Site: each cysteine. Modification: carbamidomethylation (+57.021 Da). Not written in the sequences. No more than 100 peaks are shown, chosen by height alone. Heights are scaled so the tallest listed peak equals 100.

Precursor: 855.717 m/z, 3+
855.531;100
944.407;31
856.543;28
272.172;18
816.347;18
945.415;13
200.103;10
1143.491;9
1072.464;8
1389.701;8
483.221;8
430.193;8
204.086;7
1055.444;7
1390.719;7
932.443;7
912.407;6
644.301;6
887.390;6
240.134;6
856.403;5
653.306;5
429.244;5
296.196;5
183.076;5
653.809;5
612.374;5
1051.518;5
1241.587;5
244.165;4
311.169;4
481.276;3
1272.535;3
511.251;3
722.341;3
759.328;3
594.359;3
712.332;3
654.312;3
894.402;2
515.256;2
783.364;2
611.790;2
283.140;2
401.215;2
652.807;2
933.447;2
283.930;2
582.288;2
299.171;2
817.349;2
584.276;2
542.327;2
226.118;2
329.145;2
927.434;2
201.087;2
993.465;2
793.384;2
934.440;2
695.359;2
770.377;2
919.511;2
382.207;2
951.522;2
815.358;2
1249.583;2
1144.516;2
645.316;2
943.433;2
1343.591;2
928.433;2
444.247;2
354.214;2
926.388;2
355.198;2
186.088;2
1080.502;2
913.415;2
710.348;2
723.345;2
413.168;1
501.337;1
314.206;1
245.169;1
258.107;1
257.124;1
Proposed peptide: AQETPGQAEPAAAAEAQGAGN[Deamidated]ENEPR (almost certain, 99%)
PTMs: deamidation on N21
Elemental formula: C103H161N33O44
Observed mass: 2564.129 Da
Peak labels:
183.076  b2-NH3
186.088  int(GQ)
200.103  b2
201.087  int(AE)
240.134  int(PAA)
257.124  int(GQA)
258.107  int(QE)
272.172  y2
283.140  int(PGQ)
311.169  int(PAAA)
329.145  b3
382.207  int(PAAAA)
401.215  y3
413.168  b4-NH3
430.193  b4
483.221  int(PGQAE)
511.251  int(PAAAAE)
515.256  y4
584.276  b6
644.301  y5
712.332  b7
759.328  y6
783.364  b8
816.347  y7
817.349  y7 isotope
887.390  y8
894.402  b9-H2O
912.407  b9
913.415  b9 isotope
926.388  y9-H2O
927.434  y19(2+)
944.407  y9
945.415  y9 isotope
1055.444  y10-NH3
1072.464  y10
1080.502  b11
1143.491  y11
1272.535  y12
1343.591  y13

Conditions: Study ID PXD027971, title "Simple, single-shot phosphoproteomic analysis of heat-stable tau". Organisms in this study: Macaca mulatta and Rattus norvegicus. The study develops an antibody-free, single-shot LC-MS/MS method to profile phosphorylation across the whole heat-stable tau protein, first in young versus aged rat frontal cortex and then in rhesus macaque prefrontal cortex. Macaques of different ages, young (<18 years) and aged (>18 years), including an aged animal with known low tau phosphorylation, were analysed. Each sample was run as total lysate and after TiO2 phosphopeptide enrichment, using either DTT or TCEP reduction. Sample details: material: dorsolateral prefrontal cortex; time: 25.3 years of age; age group: aged; extract: heat-stable fraction, total lysate (unenriched). For digestion, trypsin was used. Instrument used: Q Exactive.